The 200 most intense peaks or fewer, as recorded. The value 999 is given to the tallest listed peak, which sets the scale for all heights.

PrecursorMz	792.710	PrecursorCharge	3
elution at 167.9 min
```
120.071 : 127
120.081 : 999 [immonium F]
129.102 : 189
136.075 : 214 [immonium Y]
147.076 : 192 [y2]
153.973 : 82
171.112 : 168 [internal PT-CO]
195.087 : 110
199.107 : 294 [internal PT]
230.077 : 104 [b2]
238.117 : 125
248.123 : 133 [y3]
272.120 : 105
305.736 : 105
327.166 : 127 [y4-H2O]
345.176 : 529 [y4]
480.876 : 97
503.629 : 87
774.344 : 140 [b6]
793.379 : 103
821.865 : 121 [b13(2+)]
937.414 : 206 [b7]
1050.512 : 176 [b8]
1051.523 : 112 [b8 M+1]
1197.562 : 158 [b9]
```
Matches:
#1 NDFFLHYIFMENAFELPTGA, probability 0.90
Mods: none
Formula: C113H154N24O31S
Calculated monoisotopic mass: 2375.0933 Da
Bond coverage: 9 of 19
Neutral mass: 2375.108 Da
Specificity: one end was not made by the enzyme

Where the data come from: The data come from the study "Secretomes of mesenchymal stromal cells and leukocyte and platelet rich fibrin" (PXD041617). Sample from Homo sapiens. Conditions of this sample: material: L-PRF conditioned medium; extract: conditioned medium, 3 kDa ultrafiltration. Proteins were proteolysed with trypsin. Mass spectrometer LTQ Orbitrap Elite, fragmentation HCD.